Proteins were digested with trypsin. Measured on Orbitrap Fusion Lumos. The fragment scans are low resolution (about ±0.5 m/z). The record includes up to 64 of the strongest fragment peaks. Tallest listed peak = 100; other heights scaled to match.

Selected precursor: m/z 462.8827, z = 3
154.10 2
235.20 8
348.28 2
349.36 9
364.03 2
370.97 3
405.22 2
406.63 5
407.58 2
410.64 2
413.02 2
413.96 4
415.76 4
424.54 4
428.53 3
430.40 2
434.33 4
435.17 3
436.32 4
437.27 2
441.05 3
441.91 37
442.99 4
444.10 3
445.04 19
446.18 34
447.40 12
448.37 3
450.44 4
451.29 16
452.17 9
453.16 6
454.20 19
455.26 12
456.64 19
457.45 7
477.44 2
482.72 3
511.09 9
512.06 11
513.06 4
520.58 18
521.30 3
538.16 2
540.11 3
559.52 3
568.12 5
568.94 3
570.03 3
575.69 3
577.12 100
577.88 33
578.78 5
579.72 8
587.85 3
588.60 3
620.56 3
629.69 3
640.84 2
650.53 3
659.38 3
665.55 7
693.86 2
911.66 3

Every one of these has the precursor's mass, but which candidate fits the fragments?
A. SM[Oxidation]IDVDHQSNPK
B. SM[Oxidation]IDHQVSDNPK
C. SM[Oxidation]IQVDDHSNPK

Answer: C

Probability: 95%
What each peak is:
m/z 235.20: b2
m/z 348.28: b3
m/z 349.36: y6++
m/z 445.04: y4
m/z 456.64: y8++
m/z 520.58: y9++
m/z 577.12: y10++